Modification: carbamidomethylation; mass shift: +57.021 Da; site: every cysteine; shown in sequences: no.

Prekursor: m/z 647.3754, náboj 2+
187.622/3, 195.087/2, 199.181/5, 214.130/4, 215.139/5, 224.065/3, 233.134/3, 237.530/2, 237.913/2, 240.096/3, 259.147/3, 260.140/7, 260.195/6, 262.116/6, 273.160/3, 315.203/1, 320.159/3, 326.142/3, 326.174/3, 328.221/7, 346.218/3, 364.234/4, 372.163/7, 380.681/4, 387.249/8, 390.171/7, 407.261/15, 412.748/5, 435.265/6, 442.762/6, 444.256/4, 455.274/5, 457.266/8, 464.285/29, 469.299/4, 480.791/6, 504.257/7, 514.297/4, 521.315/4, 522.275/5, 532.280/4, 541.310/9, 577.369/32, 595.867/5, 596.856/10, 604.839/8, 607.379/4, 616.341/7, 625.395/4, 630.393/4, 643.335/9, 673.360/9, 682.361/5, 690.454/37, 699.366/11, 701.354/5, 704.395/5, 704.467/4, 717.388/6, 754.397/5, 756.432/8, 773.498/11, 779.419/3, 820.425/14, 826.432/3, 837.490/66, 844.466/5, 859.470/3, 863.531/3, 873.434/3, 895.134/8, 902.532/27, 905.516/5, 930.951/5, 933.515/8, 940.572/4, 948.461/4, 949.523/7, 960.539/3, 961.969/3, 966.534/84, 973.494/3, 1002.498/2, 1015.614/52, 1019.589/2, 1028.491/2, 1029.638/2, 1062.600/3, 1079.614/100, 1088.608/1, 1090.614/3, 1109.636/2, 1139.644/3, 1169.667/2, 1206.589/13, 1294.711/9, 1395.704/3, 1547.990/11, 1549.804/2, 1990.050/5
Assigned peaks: 260.20 y2 | 407.26 y3 | 464.29 y4 | 577.37 y5 | 690.45 y6 | 837.49 y7 | 966.53 y8 | 1079.61 y9 | 596.86 y10 2+ | 215.14 b2 | 328.22 b3 | 457.27 b4 | 717.39 b6 | 902.53 y8-CH4SO | 949.52 y8-NH3 | 1015.61 y9-CH4SO | 1062.60 y9-NH3 | 699.37 b6-H2O | 390.17 LEM[+15.9949] internal
First choice: TILEM[+15.9949]ILGFLK (confident)
Modified residues: oxidation on M5
Elemental formula: C61H104N12O16S
Monoisotopic mass: 1292.7414 Da
Bond coverage: 9 of 10
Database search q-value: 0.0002
Protein: MMS19 nucleotide excision repair protein homolog (Mms19, Q9D071)
Organism: Mus musculus

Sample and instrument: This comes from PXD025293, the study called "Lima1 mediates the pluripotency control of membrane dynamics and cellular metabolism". Sample from Mus musculus. Sample conditions: treatment: proximity-dependent biotinylation of Lima1 interactors; extract: anti-biotin antibody enrichment of biotinylated peptides. Protein cleavage by trypsin. Instrument | timsTOF Pro. Peaks come from MaxQuant's processed lists, in which most multiply charged fragments are given as 1+.